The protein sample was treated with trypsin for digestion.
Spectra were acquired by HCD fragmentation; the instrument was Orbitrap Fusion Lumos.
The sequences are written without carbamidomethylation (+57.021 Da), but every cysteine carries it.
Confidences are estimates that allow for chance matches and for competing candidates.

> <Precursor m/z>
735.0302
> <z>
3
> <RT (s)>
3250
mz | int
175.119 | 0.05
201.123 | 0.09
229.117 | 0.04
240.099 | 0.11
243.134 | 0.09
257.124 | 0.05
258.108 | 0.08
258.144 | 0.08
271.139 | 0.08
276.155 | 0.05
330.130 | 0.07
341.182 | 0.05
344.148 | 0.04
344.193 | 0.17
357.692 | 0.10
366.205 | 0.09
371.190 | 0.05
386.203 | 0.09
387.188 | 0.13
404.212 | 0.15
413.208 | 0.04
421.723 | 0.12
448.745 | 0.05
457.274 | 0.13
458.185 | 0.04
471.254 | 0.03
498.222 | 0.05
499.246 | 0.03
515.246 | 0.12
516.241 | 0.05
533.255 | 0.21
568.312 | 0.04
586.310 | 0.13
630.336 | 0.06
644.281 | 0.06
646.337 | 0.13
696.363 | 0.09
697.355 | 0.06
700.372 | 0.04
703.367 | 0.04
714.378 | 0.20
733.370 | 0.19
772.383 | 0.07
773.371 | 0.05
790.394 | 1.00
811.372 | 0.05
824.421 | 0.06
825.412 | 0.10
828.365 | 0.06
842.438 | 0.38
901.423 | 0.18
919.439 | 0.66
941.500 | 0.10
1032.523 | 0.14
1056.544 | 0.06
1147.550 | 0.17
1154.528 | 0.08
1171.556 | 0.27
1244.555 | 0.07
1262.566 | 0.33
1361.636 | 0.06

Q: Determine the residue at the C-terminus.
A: Lysine (K)

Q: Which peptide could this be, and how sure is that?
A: TK[GG]LEQQVDDLEGSLEQEK
Confidence in the match: 99%

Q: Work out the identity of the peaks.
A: 790.394 y7, 919.439 y8, 842.438 b6, 1262.566 y11, 1171.556 b9, 533.255 y4, 714.378 b5, 733.370 y6, 901.423 y8-H2O, 1147.550 y10, 344.193 b2, 404.212 y3, 1032.523 y9, 646.337 y5, 457.274 b3, 586.310 b4, 387.188 y3-NH3, 421.723 b6++, 515.246 y4-H2O, 240.099 EQ-H2O internal, 825.412 b6-NH3, 357.692 b5++, 941.500 b7, 201.123 SL internal, 243.134 LE internal, 386.203 y3-H2O, 696.363 b5-H2O, 258.108 EQ internal, 1154.528 b9-NH3, 258.144 y2-H2O, 330.130 VDD internal, 772.383 y7-H2O, 1244.555 y11-H2O, 1361.636 y12, 697.355 b5-NH3, 1056.544 b8, 824.421 b6-H2O, 276.155 y2, 371.190 LEQ internal, 773.371 y7-NH3, 257.124 QQ internal, 229.117 DL internal, 458.185 QVDD internal, 413.208 b6-NH3++, 568.312 b4-H2O, 471.254 b7++